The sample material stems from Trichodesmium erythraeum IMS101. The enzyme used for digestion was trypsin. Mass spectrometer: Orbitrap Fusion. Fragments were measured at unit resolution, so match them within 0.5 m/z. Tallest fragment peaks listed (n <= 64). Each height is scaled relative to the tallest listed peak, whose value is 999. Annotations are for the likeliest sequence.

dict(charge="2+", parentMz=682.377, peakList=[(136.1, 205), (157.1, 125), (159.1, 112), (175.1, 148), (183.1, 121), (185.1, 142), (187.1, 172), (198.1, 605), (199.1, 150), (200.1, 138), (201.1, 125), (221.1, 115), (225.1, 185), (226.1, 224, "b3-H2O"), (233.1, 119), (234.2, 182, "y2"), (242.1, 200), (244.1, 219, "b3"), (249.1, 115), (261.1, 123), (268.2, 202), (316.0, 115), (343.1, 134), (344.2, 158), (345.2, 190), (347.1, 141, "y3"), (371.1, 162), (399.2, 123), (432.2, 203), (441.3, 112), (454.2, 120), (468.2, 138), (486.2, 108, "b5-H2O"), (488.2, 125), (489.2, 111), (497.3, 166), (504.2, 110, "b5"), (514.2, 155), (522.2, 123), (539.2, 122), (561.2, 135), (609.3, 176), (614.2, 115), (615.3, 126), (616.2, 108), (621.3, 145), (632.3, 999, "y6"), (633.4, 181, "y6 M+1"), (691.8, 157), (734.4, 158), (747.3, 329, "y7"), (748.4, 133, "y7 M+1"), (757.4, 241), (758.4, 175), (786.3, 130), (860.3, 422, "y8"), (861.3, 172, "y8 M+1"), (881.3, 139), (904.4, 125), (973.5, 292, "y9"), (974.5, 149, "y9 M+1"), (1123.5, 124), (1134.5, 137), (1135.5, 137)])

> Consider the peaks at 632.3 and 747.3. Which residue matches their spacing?
With a residue mass of 115.0, aspartate (D) matches the gap of 115.0.

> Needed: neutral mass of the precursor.
Neutral mass = 2 × (m/z − 1.00728) = 1362.739 Da.

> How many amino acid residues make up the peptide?
13 amino acid residues.

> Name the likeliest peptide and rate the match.
AATFLLDPTSISK, probability 99%

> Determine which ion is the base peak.
Peak m/z 632.3 -> y6: the last 6 residues (PTSISK), charge 1+.

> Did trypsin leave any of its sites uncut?
Count: 0.